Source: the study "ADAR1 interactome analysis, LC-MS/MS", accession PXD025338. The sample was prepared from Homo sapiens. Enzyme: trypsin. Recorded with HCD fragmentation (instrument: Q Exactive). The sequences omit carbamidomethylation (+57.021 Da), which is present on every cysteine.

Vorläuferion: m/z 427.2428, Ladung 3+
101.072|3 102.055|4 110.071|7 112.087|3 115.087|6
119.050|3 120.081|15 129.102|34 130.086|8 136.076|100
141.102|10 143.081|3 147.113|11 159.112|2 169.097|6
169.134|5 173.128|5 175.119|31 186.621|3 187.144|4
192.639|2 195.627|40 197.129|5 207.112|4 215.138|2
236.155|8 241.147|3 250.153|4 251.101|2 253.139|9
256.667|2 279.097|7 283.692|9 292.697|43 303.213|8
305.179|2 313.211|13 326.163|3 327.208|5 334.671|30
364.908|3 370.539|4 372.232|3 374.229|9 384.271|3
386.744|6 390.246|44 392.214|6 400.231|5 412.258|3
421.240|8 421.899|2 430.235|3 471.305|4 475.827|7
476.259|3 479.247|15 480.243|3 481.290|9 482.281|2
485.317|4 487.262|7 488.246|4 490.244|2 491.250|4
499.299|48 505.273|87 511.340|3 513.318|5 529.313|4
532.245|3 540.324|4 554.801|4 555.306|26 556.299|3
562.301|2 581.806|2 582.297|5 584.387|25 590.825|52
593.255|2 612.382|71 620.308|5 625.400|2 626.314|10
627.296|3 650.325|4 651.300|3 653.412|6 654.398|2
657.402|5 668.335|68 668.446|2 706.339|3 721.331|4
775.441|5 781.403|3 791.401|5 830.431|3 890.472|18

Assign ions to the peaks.
175.119 = y1 +R, 303.213 = y2 +K, 390.246 = y3 +S, 195.627 = y3++, 505.273 = y4 +D, 253.139 = y4++, 668.335 = y5 +Y, 334.671 = y5++, 590.825 = y10++, 499.299 = b5, 250.153 = b5++, 612.382 = b6 +I, 775.441 = b7 +Y, 890.472 = b8 +D, 372.232 = y3-H2O, 186.621 = y3-H2O++, 487.262 = y4-H2O, 488.246 = y4-NH3, 650.325 = y5-H2O, 481.290 = b5-H2O, 241.147 = b5-H2O++, 129.102 = a2, 471.305 = a5, 584.387 = a6, 421.240 = precursor-H2O+++, 251.101 = YD-CO internal, 279.097 = YD internal, 400.231 = GRVS internal, 112.087 = imm(R-NH3), 136.076 = imm(Y)

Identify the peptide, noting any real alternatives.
{"VGRVSIYDSKR": 0.99}

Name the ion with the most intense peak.
The peak at m/z 136.076 belongs to imm(Y), i.e. the immonium ion of tyrosine.

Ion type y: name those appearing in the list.
y1, y2, y3, y4, y5 and y10.

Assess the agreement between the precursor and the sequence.
Error in ppm: +1.7 (calculated m/z 427.2421).

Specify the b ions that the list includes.
b5, b6, b7 and b8.